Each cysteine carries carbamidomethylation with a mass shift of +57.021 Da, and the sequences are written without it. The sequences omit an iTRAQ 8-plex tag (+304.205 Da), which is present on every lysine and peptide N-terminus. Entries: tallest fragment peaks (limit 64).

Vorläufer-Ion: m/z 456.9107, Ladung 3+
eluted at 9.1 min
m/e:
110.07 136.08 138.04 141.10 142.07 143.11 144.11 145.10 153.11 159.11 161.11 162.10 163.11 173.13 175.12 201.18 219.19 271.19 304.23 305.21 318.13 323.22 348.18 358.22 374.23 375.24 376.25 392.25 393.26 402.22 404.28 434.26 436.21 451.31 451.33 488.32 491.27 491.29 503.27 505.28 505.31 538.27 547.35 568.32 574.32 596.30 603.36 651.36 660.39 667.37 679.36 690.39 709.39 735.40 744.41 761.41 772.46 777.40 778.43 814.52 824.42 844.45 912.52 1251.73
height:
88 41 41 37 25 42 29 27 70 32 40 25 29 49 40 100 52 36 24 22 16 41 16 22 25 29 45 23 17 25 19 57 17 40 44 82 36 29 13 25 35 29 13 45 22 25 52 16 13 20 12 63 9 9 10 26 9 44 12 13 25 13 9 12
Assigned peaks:
y1: 175.12
y3: 375.24
y4: 488.32
y5: 603.36
y6: 690.39
y7: 777.40
b1: 434.26
b2: 491.29
b4: 679.36
b3-H2O: 574.32
tag ion: 305.21
Assignment: EGTSSDLSIR
Probability correct: 99%
Mods: only the fixed ones
Formula: C49[13C]7H97N16[15N]O22
Share of listed intensity explained: 22%
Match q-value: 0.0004
Precursor neutral mass: 1367.710 Da

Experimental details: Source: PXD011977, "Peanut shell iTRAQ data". Sample species: Arachis hypogaea. The sample: run type: fraction series; material: shell; extract: high-pH reversed-phase peptide fraction; itraq channels: mixed treatment conditions. Proteins were cut into peptides with trypsin. The mass spectrometer was TripleTOF 5600.